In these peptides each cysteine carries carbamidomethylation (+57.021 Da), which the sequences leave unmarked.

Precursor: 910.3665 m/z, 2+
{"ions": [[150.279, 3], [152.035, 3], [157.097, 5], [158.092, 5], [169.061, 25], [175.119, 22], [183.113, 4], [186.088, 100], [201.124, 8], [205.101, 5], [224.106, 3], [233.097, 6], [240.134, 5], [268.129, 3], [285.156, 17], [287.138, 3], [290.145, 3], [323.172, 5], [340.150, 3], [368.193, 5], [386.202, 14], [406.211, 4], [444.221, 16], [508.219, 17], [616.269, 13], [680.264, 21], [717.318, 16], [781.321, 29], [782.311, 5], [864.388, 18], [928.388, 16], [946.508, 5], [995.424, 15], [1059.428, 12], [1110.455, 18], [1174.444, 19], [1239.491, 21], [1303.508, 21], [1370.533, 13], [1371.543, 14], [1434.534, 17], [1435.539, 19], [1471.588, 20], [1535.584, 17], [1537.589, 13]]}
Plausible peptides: {"GQVTMEDMFTGDM[Oxidation]ADR": "high, 99%"}
Modified residues: oxidation on M13
Chemical formula: C72H114N20O29S3
Theoretical neutral mass: 1818.7223 Da
Bonds covered: 12 of 15
Source protein: Fucoxanthin chl a/c light-harvesting protein, lhcr type (Lhcr1, B8C8Q0)
Ions assigned: 175.119 [y1 +R]; 290.145 [y2 +D]; 508.219 [y4 +M[Oxidation]A]; 680.264 [y6 +GD]; 781.321 [y7 +T]; 928.388 [y8 +F]; 1059.428 [y9 +M]; 1174.444 [y10 +D]; 1303.508 [y11 +E]; 1434.534 [y12 +M]; 1535.584 [y13 +T]; 186.088 [b2 +GQ]; 285.156 [b3 +V]; 386.202 [b4 +T]; 444.221 [y4-CH4SO]; 616.269 [y6-CH4SO]; 717.318 [y7-CH4SO]; 864.388 [y8-CH4SO]; 995.424 [y9-CH4SO]; 1110.455 [y10-CH4SO]; 1239.491 [y11-CH4SO]; 1370.533 [y12-CH4SO]; 1471.588 [y13-CH4SO]; 169.061 [b2-NH3]; 268.129 [b3-NH3]; 368.193 [b4-H2O]; 158.092 [a2]; 183.113 [int. VT-H2O]; 201.124 [int. VT]; 205.101 [int. TM-CO]; 233.097 [int. TM]; 1371.543 [y12-CH4SO 13C]; 1435.539 [y12 13C]

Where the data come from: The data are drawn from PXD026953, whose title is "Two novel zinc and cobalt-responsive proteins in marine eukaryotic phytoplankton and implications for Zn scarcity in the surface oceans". Sample details: organism: Thalassiosira pseudonana; strain: CCMP1335; material: whole cells; treatment: cobalt added (no zinc); time: log phase; medium: EDTA-buffered trace metal seawater medium. Proteins were proteolysed with trypsin. The experiment used Q Exactive as its mass spectrometer.